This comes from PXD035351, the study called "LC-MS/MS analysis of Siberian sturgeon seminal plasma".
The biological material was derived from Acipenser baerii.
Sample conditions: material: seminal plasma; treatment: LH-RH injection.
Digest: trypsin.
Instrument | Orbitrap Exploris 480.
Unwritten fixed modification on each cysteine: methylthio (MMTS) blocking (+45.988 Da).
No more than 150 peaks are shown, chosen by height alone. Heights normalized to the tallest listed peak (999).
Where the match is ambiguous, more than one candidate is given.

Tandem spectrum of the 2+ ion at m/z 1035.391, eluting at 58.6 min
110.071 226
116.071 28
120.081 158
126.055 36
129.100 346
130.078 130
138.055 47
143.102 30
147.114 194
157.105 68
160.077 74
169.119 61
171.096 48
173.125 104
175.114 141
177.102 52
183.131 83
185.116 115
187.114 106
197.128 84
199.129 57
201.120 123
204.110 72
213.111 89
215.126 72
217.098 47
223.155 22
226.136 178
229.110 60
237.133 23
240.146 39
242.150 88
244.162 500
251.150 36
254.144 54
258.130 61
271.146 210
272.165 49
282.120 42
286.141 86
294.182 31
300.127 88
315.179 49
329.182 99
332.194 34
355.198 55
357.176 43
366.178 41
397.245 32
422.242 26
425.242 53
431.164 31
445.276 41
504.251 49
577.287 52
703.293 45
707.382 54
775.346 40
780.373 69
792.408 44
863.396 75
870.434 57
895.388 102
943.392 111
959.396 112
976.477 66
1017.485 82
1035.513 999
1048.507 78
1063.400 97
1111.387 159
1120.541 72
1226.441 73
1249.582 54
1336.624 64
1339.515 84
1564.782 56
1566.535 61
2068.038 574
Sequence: SPDM[Oxidation]FHLDPDMCDMEPK
Chance of being right: 0.60
Next best: SPDMFH[Oxidation]LDPDMCDMEPK (prob. 0.20)
Too few site-determining ions to place the modification firmly.
Assignments under the best match: 244.162 [y2], 110.071 [immonium H], 147.114 [y1], 1111.387 [y9], 120.081 [immonium F], 959.396 [b8], 1339.515 [y11], 1226.441 [y10], 780.373 [b7-CH4SO], 1566.535 [b13], 355.198 [y3-H2O], 504.251 [y4], 366.178 [internal HLD]